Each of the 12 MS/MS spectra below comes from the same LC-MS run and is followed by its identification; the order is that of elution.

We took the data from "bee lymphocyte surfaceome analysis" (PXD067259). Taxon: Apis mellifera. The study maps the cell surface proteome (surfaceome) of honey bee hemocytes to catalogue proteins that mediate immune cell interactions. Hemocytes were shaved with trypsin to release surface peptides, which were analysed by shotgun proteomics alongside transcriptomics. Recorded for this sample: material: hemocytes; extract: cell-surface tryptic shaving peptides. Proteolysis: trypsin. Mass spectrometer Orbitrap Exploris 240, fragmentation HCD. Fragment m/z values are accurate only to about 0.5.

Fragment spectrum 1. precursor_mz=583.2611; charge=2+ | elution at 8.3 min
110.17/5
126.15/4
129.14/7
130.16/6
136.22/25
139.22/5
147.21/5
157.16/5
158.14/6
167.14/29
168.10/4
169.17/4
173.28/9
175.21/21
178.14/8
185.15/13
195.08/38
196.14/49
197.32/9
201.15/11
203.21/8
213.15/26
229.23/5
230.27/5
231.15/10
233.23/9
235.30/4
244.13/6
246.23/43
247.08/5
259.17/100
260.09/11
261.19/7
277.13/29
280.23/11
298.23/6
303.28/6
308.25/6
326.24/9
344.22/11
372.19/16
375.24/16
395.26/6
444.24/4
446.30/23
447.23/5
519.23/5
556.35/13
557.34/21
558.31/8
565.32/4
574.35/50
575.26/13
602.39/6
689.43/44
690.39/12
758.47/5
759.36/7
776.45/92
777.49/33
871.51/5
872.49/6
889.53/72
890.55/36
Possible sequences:
* EM[+15.9949]LSDQAEAR, confident, 99%
Chemical formula: C45H76N14O20S
Mass error: -0.4 ppm
Share of listed intensity explained: 58%
Peptide ends: one end was not made by the enzyme
Stretches of unproven order: E1-M2, D5-Q6
Fragment matches: 175.21 is y1; 246.23 is y2; 375.24 is y3; 446.30 is y4; 689.43 is y6; 776.45 is y7; 889.53 is y8; 277.13 is b2; 157.16 is y1-H2O; 158.14 is y1-NH3; 229.23 is y2-NH3; 556.35 is y5-H2O; 557.34 is y5-NH3; 758.47 is y7-H2O; 759.36 is y7-NH3; 871.51 is y8-H2O; 872.49 is y8-NH3; 259.17 is b2-H2O; 372.19 is b3-H2O; 447.23 is y4 M+1; 558.31 is y5-NH3 M+1; 690.39 is y6 M+1; 777.49 is y7 M+1; 890.55 is y8 M+1

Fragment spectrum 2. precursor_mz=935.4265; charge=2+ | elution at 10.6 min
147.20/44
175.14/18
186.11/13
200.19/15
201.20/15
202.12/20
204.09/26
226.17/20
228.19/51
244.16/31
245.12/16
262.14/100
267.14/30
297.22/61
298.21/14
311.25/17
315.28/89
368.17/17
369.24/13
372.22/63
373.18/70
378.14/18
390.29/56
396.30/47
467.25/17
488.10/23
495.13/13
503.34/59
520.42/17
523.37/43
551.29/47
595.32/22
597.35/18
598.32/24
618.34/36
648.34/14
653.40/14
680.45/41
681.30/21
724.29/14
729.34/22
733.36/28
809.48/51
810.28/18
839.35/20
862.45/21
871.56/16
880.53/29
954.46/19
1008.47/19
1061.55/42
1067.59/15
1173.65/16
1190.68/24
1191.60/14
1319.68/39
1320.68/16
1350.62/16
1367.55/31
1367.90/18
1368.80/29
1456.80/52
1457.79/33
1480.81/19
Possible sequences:
* INSVHEEAQEDDIQDK, confident, 99%
Chemical formula: C76H120N22O33
Mass error: -0.2 ppm
Share of listed intensity explained: 66%
Peptide ends: one end was not made by the enzyme
Stretches of unproven order: I1-N2
Fragment matches: 147.20 is y1; 262.14 is y2; 390.29 is y3; 503.34 is y4; 618.34 is y5; 733.36 is y6; 862.45 is y7; 1061.55 is y9; 1190.68 is y10; 1319.68 is y11; 1456.80 is y12; 228.19 is b2; 315.28 is b3; 551.29 is b5; 680.45 is b6; 809.48 is b7; 880.53 is b8; 1008.47 is b9; 1367.55 is b12; 1480.81 is b13; 244.16 is y2-H2O; 372.22 is y3-H2O; 1173.65 is y10-NH3; 297.22 is b3-H2O; 396.30 is b4-H2O; 1350.62 is b12-NH3; 200.19 is a2; 523.37 is a5; 681.30 is b6 M+1; 1191.60 is y10 M+1; 1320.68 is y11 M+1; 1457.79 is y12 M+1

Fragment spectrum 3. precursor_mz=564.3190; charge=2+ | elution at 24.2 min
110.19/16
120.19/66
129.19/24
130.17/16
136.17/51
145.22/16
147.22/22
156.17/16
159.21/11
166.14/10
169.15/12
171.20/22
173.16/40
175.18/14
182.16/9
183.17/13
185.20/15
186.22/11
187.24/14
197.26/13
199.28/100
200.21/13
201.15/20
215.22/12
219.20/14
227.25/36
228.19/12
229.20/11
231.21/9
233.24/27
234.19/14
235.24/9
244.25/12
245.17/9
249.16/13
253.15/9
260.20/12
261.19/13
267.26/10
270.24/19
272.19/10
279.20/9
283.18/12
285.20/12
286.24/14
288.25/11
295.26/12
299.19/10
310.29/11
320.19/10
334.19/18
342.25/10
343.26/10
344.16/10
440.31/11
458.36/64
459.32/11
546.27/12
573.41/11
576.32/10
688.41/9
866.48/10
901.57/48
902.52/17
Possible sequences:
* LLGGVDDPTLK, confident, 99%
Chemical formula: C50H86N12O17
Mass error: +0.1 ppm
Share of listed intensity explained: 33%
Peptide ends: one end was not made by the enzyme
Stretches of unproven order: G3-V5, P8-T9
Fragment matches: 147.22 is y1; 260.20 is y2; 458.36 is y4; 573.41 is y5; 688.41 is y6; 901.57 is y9; 227.25 is b2; 440.31 is b5; 129.19 is y1-H2O; 343.26 is y3-H2O; 199.28 is a2; 459.32 is y4 M+1; 902.52 is y9 M+1

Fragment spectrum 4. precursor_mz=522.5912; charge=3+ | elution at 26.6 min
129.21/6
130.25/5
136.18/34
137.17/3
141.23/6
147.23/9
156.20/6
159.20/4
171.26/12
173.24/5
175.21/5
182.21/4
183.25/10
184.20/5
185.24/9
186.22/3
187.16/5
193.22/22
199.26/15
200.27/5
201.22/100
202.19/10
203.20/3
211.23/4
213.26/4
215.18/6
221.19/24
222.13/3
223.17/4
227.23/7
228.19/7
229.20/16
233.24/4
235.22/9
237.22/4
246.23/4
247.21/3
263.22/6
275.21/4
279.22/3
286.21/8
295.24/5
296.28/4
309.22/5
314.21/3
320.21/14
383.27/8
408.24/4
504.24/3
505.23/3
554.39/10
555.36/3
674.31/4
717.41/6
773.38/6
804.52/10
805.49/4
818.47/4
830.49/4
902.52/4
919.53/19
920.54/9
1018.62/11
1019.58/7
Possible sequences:
* DLGYVVDSYGNHVK, confident, 99%
Chemical formula: C70H104N18O23
Mass error: -0.3 ppm
Share of listed intensity explained: 49%
Peptide ends: one end was not made by the enzyme
Stretches of unproven order: D1-L2, Y4-V5, G10-N11
Fragment matches: 147.23 is y1; 246.23 is y2; 383.27 is y3; 554.39 is y5; 717.41 is y6; 804.52 is y7; 919.53 is y8; 1018.62 is y9; 229.20 is b2; 286.21 is b3; 129.21 is y1-H2O; 902.52 is y8-NH3; 211.23 is b2-H2O; 201.22 is a2; 136.18 is imm. Y; 555.36 is y5 M+1; 805.49 is y7 M+1; 920.54 is y8 M+1; 1019.58 is y9 M+1

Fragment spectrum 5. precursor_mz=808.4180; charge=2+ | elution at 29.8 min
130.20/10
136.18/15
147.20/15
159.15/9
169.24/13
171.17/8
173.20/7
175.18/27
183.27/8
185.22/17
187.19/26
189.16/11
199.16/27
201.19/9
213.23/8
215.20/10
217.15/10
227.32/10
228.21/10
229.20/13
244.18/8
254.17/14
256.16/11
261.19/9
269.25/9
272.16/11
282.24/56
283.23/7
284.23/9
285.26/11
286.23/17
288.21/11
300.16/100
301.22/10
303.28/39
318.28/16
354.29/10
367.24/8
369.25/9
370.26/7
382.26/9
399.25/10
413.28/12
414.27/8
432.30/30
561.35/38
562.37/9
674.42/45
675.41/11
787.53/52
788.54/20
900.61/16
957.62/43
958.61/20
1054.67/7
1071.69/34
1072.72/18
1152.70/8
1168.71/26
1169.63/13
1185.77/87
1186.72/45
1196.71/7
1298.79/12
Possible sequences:
* DTTINNGLLLEEQR, confident, 99%
Chemical formula: C67H114N20O26
Mass error: +0.1 ppm
Share of listed intensity explained: 66%
Peptide ends: one end was not made by the enzyme
Stretches of unproven order: D1-T2
Fragment matches: 175.18 is y1; 303.28 is y2; 432.30 is y3; 561.35 is y4; 674.42 is y5; 787.53 is y6; 900.61 is y7; 957.62 is y8; 1071.69 is y9; 1185.77 is y10; 1298.79 is y11; 217.15 is b2; 318.28 is b3; 285.26 is y2-H2O; 286.23 is y2-NH3; 1054.67 is y9-NH3; 1168.71 is y10-NH3; 199.16 is b2-H2O; 300.16 is b3-H2O; 413.28 is b4-H2O; 189.16 is a2; 562.37 is y4 M+1; 675.41 is y5 M+1; 788.54 is y6 M+1; 958.61 is y8 M+1; 1072.72 is y9 M+1; 1169.63 is y10-NH3 M+1; 1186.72 is y10 M+1

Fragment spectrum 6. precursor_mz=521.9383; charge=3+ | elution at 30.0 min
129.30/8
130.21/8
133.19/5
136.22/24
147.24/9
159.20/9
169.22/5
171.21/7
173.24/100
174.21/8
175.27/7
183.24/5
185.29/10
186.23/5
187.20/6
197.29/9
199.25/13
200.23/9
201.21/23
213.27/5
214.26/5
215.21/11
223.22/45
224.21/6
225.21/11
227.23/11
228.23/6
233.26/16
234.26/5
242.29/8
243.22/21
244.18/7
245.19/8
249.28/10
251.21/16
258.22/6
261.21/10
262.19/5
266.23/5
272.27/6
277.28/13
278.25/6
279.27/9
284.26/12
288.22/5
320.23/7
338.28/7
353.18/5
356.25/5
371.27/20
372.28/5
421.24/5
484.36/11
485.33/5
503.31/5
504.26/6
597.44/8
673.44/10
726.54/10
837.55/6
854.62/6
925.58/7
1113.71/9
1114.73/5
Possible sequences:
* SLSYSTAQELISHK, confident, 99%
Chemical formula: C68H110N18O24
Mass error: -0.6 ppm
Share of listed intensity explained: 43%
Peptide ends: one end was not made by the enzyme
Stretches of unproven order: S1-L2, S5-T6
Fragment matches: 147.24 is y1; 284.26 is y2; 371.27 is y3; 484.36 is y4; 597.44 is y5; 726.54 is y6; 854.62 is y7; 925.58 is y8; 1113.71 is y10; 201.21 is b2; 288.22 is b3; 130.21 is y1-NH3; 266.23 is y2-H2O; 353.18 is y3-H2O; 837.55 is y7-NH3; 673.44 is y12-H2O^2; 183.24 is b2-H2O; 173.24 is a2; 136.22 is imm. Y; 372.28 is y3 M+1; 1114.73 is y10 M+1

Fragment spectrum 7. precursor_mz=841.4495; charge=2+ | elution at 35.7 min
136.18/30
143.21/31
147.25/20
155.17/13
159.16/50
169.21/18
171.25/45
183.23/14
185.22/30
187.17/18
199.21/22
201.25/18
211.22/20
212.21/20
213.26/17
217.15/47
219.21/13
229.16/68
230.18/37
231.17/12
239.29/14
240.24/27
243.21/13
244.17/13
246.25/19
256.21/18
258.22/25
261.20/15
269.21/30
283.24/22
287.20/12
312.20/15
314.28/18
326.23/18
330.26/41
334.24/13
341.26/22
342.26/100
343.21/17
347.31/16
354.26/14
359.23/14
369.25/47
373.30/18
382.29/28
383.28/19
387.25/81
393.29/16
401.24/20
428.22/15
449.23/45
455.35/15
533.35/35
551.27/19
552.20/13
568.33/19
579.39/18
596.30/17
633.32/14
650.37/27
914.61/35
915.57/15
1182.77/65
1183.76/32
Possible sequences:
* AVSELPGNPNAVWTVK, confident, 99%
Chemical formula: C76H120N20O23
Mass error: +0.6 ppm
Share of listed intensity explained: 37%
Peptide ends: one end was not made by the enzyme
Stretches of unproven order: A1-V2, P6-N8, P9-V12
Fragment matches: 147.25 is y1; 246.25 is y2; 347.31 is y3; 533.35 is y4; 914.61 is y8; 1182.77 is y11; 171.25 is b2; 258.22 is b3; 387.25 is b4; 330.26 is y3-NH3; 240.24 is b3-H2O; 369.25 is b4-H2O; 579.39 is b6-H2O; 143.21 is a2; 359.23 is a4; 159.16 is imm. W; 915.57 is y8 M+1; 1183.76 is y11 M+1

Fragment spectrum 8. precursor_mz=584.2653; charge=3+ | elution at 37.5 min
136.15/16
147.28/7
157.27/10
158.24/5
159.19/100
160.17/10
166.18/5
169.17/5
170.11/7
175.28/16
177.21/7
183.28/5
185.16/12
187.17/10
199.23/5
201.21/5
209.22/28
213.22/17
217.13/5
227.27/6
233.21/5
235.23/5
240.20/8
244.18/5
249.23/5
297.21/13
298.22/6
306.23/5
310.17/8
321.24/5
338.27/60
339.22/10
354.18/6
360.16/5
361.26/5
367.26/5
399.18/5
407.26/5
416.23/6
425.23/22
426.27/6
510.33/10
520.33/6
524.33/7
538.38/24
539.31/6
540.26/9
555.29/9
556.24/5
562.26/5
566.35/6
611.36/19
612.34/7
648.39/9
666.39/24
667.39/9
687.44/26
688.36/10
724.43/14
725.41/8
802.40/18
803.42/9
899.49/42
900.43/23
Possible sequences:
* AHTDIQWPDFSDYR, confident, 99%
Chemical formula: C79H107N21O25
Mass error: -0.4 ppm
Share of listed intensity explained: 67%
Peptide ends: one end was not made by the enzyme
Stretches of unproven order: A1-H2
Fragment matches: 175.28 is y1; 338.27 is y2; 227.27 is y3^2; 540.26 is y4; 687.44 is y5; 802.40 is y6; 899.49 is y7; 209.22 is b2; 310.17 is b3; 425.23 is b4; 213.22 is b4^2; 538.38 is b5; 666.39 is b6; 157.27 is y1-H2O; 321.24 is y2-NH3; 407.26 is b4-H2O; 520.33 is b5-H2O; 648.39 is b6-H2O; 510.33 is a5; 136.15 is imm. Y; 159.19 is imm. W; 426.27 is b4 M+1; 539.31 is b5 M+1; 667.39 is b6 M+1; 688.36 is y5 M+1; 803.42 is y6 M+1; 900.43 is y7 M+1

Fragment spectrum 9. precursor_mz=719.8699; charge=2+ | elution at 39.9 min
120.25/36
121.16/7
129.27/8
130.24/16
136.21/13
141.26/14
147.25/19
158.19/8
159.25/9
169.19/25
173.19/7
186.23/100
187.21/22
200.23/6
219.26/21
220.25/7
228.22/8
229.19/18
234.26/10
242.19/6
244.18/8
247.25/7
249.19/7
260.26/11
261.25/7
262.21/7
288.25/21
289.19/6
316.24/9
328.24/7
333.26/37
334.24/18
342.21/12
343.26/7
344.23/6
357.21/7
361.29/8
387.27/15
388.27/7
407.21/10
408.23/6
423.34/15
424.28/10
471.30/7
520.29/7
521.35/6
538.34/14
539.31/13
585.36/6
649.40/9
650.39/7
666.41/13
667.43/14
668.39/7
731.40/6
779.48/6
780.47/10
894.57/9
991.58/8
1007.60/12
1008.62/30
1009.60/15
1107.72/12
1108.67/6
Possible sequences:
* ANFVNNIQDYIK, confident, 99%
Chemical formula: C65H99N17O20
Mass error: +0.0 ppm
Share of listed intensity explained: 44%
Peptide ends: one end was not made by the enzyme
Stretches of unproven order: A1-N2
Fragment matches: 147.25 is y1; 260.26 is y2; 423.34 is y3; 538.34 is y4; 666.41 is y5; 779.48 is y6; 1007.60 is y8; 186.23 is b2; 333.26 is b3; 129.27 is y1-H2O; 130.24 is y1-NH3; 242.19 is y2-H2O; 520.29 is y4-H2O; 649.40 is y5-NH3; 169.19 is b2-NH3; 316.24 is b3-NH3; 158.19 is a2; 120.25 is imm. F; 136.21 is imm. Y

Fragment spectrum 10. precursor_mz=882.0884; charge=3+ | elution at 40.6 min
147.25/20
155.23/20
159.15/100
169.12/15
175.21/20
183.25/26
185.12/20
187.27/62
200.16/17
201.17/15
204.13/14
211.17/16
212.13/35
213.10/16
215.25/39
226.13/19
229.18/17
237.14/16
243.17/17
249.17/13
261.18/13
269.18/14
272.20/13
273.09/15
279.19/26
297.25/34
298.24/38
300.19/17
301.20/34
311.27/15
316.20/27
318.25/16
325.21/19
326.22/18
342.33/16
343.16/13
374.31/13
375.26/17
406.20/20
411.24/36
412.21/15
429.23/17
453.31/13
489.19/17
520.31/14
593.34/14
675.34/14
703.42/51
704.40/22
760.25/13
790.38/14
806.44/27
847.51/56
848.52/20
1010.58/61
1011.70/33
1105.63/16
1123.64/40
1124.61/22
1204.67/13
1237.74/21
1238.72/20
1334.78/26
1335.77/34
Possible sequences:
* HYQYTITTDWPGGIYGSPTVSGSR isolated at M+1, confident, 99%
Chemical formula: C119H171N31O38
Share of listed intensity explained: 46%
Stretches of unproven order: H1-Y2, Y4-I6, T7-W10, P18-V20, S21-S23
Fragment matches: 175.21 is y1; 406.20 is y4; 703.42 is y7; 790.38 is y8; 847.51 is y9; 1010.58 is y10; 1123.64 is y11; 1237.74 is y13; 1334.78 is y14; 301.20 is b2; 429.23 is b3; 215.25 is b3^2; 806.44 is b6; 411.24 is b3-H2O; 675.34 is b5-H2O; 1105.63 is y11-H2O or b9-H2O; 159.15 is imm. W; 704.40 is y7 M+1; 848.52 is y9 M+1; 1011.70 is y10 M+1; 1124.61 is y11 M+1; 1238.72 is y13 M+1

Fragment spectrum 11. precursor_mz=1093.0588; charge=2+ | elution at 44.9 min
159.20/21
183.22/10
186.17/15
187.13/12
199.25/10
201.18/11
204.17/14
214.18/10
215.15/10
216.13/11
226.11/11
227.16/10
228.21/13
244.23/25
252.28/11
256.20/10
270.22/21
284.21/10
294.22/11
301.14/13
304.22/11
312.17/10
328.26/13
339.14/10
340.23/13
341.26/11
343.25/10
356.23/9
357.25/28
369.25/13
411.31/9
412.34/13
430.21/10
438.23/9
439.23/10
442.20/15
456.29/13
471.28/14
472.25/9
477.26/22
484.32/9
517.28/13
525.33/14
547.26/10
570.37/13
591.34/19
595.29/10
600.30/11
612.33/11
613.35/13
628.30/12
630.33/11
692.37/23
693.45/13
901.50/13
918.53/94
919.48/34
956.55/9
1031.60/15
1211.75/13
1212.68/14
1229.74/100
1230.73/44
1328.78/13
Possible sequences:
* LSSVNELNVPTLPETNWGSK, fairly confident, 90%
Chemical formula: C96H153N25O33
Mass error: -1.5 ppm
Share of listed intensity explained: 51%
Peptide ends: one end was not made by the enzyme
Stretches of unproven order: L1-S2, S3-E6, L7-N8, P10-T11, P13-E14, W17-K20
Fragment matches: 477.26 is y4; 591.34 is y5; 692.37 is y6; 918.53 is y8; 1031.60 is y9; 1229.74 is y11; 1328.78 is y12; 201.18 is b2; 630.33 is b6; 956.55 is b9; 901.50 is y8-NH3; 1212.68 is y11-NH3; 183.22 is b2-H2O; 270.22 is b3-H2O; 369.25 is b4-H2O; 484.32 is b5-NH3; 612.33 is b6-H2O; 613.35 is b6-NH3; 159.20 is imm. W; 693.45 is y6 M+1; 919.48 is y8 M+1; 1230.73 is y11 M+1

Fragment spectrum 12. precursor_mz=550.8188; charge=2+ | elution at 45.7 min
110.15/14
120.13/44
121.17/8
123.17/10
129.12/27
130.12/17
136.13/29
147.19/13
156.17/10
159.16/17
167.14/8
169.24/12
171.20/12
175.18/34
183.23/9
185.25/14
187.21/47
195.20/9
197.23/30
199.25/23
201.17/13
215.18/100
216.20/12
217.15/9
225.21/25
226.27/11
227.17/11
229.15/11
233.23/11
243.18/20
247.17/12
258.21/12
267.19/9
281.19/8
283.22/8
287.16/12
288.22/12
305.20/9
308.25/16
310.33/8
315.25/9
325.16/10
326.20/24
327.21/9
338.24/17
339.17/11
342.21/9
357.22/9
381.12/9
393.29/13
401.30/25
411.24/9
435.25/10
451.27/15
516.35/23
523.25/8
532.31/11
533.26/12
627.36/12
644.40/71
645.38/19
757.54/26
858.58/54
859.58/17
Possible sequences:
* EITIQDLLR, confident, 99%
Chemical formula: C48H85N13O16
Mass error: -0.6 ppm
Share of listed intensity explained: 40%
Peptide ends: one end was not made by the enzyme
Stretches of unproven order: E1-I2
Fragment matches: 175.18 is y1; 288.22 is y2; 401.30 is y3; 516.35 is y4; 644.40 is y5; 757.54 is y6; 858.58 is y7; 243.18 is b2; 627.36 is y5-NH3; 225.21 is b2-H2O; 326.20 is b3-H2O; 215.18 is a2; 645.38 is y5 M+1; 859.58 is y7 M+1